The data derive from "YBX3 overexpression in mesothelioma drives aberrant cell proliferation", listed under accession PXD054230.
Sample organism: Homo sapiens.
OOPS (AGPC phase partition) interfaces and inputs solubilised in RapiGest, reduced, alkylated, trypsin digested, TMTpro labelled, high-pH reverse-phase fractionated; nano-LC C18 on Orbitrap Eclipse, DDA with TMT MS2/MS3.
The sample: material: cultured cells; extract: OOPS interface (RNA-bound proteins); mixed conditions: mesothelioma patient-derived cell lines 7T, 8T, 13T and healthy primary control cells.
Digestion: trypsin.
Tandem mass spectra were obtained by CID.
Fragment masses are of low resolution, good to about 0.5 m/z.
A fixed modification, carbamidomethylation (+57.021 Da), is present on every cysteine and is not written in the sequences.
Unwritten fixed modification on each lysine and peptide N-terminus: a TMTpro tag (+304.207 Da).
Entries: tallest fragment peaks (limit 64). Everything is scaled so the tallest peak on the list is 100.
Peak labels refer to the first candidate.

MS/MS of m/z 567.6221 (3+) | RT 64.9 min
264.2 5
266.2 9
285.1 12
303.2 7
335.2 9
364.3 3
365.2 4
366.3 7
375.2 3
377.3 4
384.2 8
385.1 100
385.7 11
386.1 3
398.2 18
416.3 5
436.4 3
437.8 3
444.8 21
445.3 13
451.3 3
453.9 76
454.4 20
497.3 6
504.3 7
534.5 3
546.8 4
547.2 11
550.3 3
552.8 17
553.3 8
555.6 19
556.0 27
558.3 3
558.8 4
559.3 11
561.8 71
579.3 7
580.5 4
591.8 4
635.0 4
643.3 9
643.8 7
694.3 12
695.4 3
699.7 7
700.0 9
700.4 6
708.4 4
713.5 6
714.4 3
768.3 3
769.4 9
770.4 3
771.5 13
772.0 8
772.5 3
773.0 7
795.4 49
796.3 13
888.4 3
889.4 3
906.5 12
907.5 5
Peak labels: y2 +QR = 303.2; y3 +L = 416.3; y4 +Y = 579.3; y5 +E = 708.4; y7 +PT = 906.5; y7 2+ = 453.9; y8 2+ +T = 504.3; b1 +M = 436.4; b3 +EE = 694.3; b4 +T = 795.4; b8 2+ = 643.3; b9 2+ +L = 700.0; y2-H2O = 285.1; y7-H2O 2+ = 444.8; b2-H2O = 547.2; b7-H2O 2+ = 552.8; y3-H2O or b4 2+ = 398.2; b3 13C = 695.4; b4 13C = 796.3; y7 13C = 907.5
Peptide: MEETPTEYLQR 0.99
Modifications: only the fixed ones
Molecular formula: C67[13C]7H118N16[15N]2O25S
Monoisotopic mass: 1699.8412 Da
Explained intensity: 40%
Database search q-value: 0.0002
Protein match: ATP-binding cassette sub-family F member 1 (ABCF1, Q8NE71)
Residues: 703-713
Order not fixed by the main ion series: P5-T6, Q10-R11